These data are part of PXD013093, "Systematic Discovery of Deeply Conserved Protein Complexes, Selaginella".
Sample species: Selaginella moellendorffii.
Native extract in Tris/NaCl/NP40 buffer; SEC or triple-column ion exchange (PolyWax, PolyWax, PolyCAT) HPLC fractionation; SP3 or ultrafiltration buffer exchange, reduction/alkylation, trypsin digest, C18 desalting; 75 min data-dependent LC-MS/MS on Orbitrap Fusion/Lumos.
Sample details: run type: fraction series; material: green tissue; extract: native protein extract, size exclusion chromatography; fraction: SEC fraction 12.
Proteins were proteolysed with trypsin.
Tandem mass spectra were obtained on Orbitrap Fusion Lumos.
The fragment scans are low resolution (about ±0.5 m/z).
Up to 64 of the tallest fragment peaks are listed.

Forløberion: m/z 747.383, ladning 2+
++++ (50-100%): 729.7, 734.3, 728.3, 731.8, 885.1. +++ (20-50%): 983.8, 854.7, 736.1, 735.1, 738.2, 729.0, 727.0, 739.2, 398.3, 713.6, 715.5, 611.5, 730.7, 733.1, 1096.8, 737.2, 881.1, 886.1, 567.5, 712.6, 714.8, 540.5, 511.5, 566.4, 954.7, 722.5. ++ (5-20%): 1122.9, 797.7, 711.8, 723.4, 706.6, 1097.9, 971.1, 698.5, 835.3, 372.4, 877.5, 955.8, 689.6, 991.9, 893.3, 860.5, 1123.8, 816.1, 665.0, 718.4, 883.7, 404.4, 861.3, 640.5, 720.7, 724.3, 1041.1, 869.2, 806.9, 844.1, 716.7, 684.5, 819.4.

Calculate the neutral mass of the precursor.
1492.751 Da, found by subtracting 1.00728 from the m/z and multiplying the difference by 2.

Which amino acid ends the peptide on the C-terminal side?
The residue is lysine (K).

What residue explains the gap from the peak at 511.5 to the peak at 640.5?
The two peaks differ by 129.0; this matches glutamate (E), residue mass 129.0.

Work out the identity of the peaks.
372.4 y3+, 540.5 y5+, 611.5 y6+, 797.7 y8+, 854.7 y9+, 983.8 y10+, 1096.8 y11+, 398.3 b5+, 511.5 b6+, 640.5 b7+, 883.7 b10+, 954.7 b11+, 1122.9 b13+, 738.2 parent-H2O++, 955.8 b11+ 13C, 1097.9 y11+ 13C, 1123.8 b13+ 13C

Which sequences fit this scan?
1. PASAAIEGGEAPAPQK - confident, 99%

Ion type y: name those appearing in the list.
y3, y5, y6, y8, y9, y10 and y11.